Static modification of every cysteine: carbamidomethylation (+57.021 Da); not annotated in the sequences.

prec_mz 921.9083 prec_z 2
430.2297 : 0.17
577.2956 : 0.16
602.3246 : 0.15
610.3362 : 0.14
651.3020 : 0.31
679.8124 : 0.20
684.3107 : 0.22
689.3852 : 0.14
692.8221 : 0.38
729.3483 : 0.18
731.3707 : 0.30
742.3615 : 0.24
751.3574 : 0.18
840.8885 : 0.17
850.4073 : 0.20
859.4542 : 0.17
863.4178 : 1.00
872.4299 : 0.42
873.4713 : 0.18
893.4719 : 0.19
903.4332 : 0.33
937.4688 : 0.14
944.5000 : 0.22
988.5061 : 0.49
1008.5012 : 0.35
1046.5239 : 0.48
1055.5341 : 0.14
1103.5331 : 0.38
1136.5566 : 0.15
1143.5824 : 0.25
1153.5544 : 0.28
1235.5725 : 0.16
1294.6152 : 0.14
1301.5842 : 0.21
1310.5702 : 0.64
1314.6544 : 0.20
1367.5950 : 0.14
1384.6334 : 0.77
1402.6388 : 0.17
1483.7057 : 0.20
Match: DSWCSAQATM[Oxidation]GDAVSIK
Assignment confidence: 90%
PTMs: oxidation on M10; Elemental formula: C75H119N21O29S2; Theoretical neutral mass: 1841.7924 Da; Mass error: +5.2 ppm; Intensity explained: 12%; Cleavages seen: 5 of 16; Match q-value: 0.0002
Annotation:
ion	m/z
y7	689.3852
y9-CH4SO	873.4713
y9	937.4688
y10-CH4SO	944.5000
y10	1008.5012
y11	1136.5566
y13	1294.6152

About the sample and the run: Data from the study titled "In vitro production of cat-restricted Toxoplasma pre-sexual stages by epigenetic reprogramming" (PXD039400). Organisms in this study: Homo sapiens and Toxoplasma gondii RH. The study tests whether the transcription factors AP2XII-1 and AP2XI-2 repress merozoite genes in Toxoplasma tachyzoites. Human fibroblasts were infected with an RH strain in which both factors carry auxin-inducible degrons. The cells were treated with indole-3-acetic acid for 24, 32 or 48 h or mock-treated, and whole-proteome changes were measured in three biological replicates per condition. Proteolytic enzyme: trypsin. Instrument of acquisition: Q Exactive HF.